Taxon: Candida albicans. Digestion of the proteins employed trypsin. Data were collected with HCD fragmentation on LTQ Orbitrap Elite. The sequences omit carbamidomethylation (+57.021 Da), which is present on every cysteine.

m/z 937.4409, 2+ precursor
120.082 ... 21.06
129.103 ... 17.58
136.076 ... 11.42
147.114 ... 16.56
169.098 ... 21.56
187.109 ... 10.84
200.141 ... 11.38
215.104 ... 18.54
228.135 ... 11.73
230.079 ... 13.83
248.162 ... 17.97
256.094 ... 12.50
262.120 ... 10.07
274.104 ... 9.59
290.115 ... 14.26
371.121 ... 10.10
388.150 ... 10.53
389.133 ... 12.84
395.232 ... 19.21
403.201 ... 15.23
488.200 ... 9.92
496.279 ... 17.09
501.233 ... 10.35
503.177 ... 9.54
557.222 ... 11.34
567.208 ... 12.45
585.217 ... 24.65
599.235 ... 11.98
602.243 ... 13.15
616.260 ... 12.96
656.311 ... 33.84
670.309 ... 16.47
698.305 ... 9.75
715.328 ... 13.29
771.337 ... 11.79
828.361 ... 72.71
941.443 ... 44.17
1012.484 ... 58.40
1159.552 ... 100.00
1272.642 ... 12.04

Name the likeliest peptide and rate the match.
VDGTDNIFALGDCTFTK, 99%

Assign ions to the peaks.
147.114 is y1 +K, 248.162 is y2 +T, 395.232 is y3 +F, 496.279 is y4 +T, 656.311 is y5 +C, 771.337 is y6 +D, 828.361 is y7 +G, 941.443 is y8 +L, 1012.484 is y9 +A, 1159.552 is y10 +F, 1272.642 is y11 +I, 215.104 is b2 +VD, 488.200 is b5 +GTD, 602.243 is b6 +N, 715.328 is b7 +I, 129.103 is y1-H2O, 585.217 is b6-NH3, 698.305 is b7-NH3, 187.109 is a2, 200.141 is NI-CO internal, 228.135 is NI internal, 230.079 is DN internal, 256.094 is DGT-H2O internal, 274.104 is DGT internal, 388.150 is GTDN internal, 389.133 is DGTD internal, 120.082 is F immonium

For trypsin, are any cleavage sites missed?
No site was missed.